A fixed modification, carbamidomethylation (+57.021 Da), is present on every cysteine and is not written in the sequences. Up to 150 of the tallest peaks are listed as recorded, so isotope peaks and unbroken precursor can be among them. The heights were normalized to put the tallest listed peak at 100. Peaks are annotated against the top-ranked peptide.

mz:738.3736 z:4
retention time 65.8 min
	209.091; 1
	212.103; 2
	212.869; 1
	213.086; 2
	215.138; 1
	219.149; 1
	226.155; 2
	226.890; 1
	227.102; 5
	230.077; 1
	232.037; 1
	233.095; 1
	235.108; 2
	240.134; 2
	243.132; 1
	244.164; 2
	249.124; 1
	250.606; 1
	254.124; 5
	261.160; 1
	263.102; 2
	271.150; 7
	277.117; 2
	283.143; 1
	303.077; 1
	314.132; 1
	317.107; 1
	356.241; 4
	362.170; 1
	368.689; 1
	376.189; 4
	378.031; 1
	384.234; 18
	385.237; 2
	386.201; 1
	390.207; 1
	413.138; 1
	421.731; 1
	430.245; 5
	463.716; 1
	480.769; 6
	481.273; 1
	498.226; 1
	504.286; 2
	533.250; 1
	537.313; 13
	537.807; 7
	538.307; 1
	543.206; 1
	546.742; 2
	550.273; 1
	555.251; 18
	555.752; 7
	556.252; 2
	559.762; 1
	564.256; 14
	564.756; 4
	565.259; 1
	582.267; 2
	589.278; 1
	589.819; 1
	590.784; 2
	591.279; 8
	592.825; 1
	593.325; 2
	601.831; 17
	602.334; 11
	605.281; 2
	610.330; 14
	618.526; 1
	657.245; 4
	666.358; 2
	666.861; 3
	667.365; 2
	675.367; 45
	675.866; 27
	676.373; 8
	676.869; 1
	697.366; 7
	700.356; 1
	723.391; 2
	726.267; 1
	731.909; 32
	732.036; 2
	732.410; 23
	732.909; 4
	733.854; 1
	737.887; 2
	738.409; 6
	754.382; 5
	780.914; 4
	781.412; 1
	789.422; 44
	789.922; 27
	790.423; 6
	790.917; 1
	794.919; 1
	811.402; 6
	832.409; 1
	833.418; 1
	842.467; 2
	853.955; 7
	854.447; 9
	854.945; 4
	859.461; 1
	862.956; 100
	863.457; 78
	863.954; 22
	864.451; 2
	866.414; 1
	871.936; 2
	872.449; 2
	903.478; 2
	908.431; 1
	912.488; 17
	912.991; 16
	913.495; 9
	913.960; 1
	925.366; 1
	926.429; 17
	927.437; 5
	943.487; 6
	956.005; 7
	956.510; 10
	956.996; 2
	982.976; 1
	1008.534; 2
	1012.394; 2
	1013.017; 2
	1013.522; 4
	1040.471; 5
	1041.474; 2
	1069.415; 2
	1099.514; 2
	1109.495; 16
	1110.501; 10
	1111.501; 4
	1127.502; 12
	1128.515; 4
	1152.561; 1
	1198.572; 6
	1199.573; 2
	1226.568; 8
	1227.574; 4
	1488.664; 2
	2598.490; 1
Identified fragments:
mz,ion
376.189,y4
504.286,y5
430.245,y9^2+
480.769,y10^2+
537.313,y11^2+
601.831,y12^2+
675.367,y13^2+
731.909,y14^2+
789.422,y15^2+
862.956,y16^2+
912.488,y17^2+
956.005,y18^2+
1013.017,y19^2+
271.150,b2
384.234,b3
610.330,b5
697.366,b6
754.382,b7
811.402,b8
926.429,b9
463.716,b9^2+
1040.471,b10
1127.502,b11
564.256,b11^2+
1226.568,b12
1488.664,b14
421.731,y9-NH3^2+
592.825,y12-H2O^2+
666.358,y13-H2O^2+
723.391,y14-NH3^2+
780.914,y15-NH3^2+
853.955,y16-H2O^2+
854.447,y16-NH3^2+
903.478,y17-H2O^2+
254.124,b2-NH3
368.689,b7-H2O^2+
1109.495,b11-H2O
555.251,b11-H2O^2+
605.281,b12-NH3^2+
356.241,a3
1099.514,a11
1198.572,a12
209.091,int. PE-H2O
215.138,int. LT
227.102,int. PE
230.077,int. DN
235.108,int. FD-CO
243.132,int. EL
249.124,int. FE-CO
261.160,int. IF
263.102,int. FD
277.117,int. FE
314.132,int. PES
317.107,int. DNS
362.170,int. VFD
543.206,int. PESGGD
385.237,b3 isotope
481.273,y10^2+ isotope
555.752,b11-H2O^2+ isotope
556.252,b11-H2O^2+ 2nd isotope
564.756,b11^2+ isotope
565.259,b11^2+ 2nd isotope
602.334,y12^2+ isotope
675.866,y13^2+ isotope
676.373,y13^2+ 2nd isotope
676.869,y13^2+ 3rd isotope
732.410,y14^2+ isotope
732.909,y14^2+ 2nd isotope
781.412,y15-NH3^2+ isotope
789.922,y15^2+ isotope
790.423,y15^2+ 2nd isotope
790.917,y15^2+ 3rd isotope
854.945,y16-NH3^2+ isotope
863.457,y16^2+ isotope
863.954,y16^2+ 2nd isotope
864.451,y16^2+ 3rd isotope
912.991,y17^2+ isotope
913.495,y17^2+ 2nd isotope
927.437,b9 isotope
956.510,y18^2+ isotope
1041.474,b10 isotope
1110.501,b11-H2O isotope
1111.501,b11-H2O 2nd isotope
1128.515,b11 isotope
1199.573,a12 isotope
1227.574,b12 isotope
Peptide call: NRIPESGGDNSVFDIFELTGAARKGSGR
Reliability: 0.99
Runners-up: none found
Modified residues: none
Theoretical neutral mass: 2949.4693 Da
Intensity explained: 88%

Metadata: Taxonomy: Homo sapiens. The sample: clinical group: rheumatoid arthritis; material: CD14+ monocytes; method: LC-MS/MS Q Exactive. Method used for fragmentation: HCD.